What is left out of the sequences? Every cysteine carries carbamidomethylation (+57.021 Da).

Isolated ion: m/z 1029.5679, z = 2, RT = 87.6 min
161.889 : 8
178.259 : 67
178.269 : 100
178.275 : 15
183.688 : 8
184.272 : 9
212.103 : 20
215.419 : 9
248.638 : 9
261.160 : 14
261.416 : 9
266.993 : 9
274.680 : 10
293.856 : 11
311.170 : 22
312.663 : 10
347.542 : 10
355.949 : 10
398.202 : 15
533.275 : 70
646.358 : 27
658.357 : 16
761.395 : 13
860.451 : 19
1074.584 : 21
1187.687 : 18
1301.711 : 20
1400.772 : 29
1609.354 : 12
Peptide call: IFSPNVVNLTLVDLPGMTK 0.99
Mods: none; Chemical formula: C94H156N22O27S; Monoisotopic mass: 2057.1231 Da; Backbone bonds with an ion: 9 of 18; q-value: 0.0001; Source protein: Dynamin-1-like protein (DNM1L, A0A096NYR0); Protein positions: 147-165; Stretches of unproven order: I1-F2, S3-V6, T10-L11, P15-K19
Identified fragments:
| m/z | ion |
|---|---|
| 212.103 | internal PN |
| 261.160 | b2 |
| 311.170 | internal PNV |
| 398.202 | internal SPNV |
| 533.275 | y5 |
| 646.358 | y6 |
| 658.357 | b6 |
| 761.395 | y7 |
| 860.451 | y8 |
| 1074.584 | y10 |
| 1187.687 | y11 |
| 1301.711 | y12 |
| 1400.772 | y13 |

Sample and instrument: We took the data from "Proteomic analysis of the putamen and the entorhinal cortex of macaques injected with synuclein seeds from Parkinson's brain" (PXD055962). Recorded for this sample: organism: Papio (baboon). Protease: trypsin. Instrument: Orbitrap Fusion Lumos, HCD.